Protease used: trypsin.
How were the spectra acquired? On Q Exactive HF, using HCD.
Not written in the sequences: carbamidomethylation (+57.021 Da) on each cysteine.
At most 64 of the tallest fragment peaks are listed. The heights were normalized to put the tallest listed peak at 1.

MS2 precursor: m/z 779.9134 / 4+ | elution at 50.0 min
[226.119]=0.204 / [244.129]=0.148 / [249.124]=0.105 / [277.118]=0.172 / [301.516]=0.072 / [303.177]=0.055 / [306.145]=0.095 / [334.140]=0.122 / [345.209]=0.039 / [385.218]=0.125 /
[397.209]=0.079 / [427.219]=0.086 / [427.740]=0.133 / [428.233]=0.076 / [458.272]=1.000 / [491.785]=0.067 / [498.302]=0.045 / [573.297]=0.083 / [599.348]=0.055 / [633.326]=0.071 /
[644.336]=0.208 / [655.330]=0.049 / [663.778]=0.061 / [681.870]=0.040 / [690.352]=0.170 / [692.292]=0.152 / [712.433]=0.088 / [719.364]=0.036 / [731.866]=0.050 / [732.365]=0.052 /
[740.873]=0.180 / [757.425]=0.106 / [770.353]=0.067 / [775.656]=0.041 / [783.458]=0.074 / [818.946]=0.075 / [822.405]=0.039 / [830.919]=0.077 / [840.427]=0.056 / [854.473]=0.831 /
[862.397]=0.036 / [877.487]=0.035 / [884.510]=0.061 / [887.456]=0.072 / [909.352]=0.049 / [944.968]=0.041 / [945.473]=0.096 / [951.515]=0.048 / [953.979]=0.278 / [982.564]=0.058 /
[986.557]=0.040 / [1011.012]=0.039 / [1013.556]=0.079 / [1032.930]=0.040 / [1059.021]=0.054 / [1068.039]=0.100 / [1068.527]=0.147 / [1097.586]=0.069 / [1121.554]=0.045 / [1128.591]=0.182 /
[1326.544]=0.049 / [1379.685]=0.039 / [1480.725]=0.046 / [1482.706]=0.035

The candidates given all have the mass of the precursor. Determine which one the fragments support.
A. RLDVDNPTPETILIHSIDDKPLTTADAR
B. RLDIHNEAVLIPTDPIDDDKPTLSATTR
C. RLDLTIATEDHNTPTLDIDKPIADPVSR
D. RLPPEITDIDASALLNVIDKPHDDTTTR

C fits best. Counting the matched b and y ions gives 1 for A, 3 for B, 25 for C and 1 for D.

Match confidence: 99%
Fragment matches: 244.13 internal DK; 385.22 b3; 397.21 internal PIAD; 427.22 internal PTLD; 427.74 y8(2+); 458.27 y4; 491.79 y9(2+); 498.30 b4; 573.30 y5; 599.35 b5; 633.33 b11(2+); 644.34 y6; 655.33 internal PTLDID; 690.35 b12(2+); 712.43 b6; 731.87 b13-H2O(2+); 732.37 b13-NH3(2+); 740.87 b13(2+); 757.43 y7; 775.66 precursor-NH3(4+); 783.46 b7; 818.95 y15(2+); 830.92 b15-H2O(2+); 854.47 y8; 884.51 b8; 887.46 b16-H2O(2+); 944.97 b17-H2O(2+); 945.47 b17-NH3(2+); 953.98 b17(2+); 982.56 y9; 1013.56 b9; 1059.02 b19-H2O(2+); 1068.04 b19(2+); 1097.59 y10; 1128.59 b10; 1379.69 b12; 1480.73 b13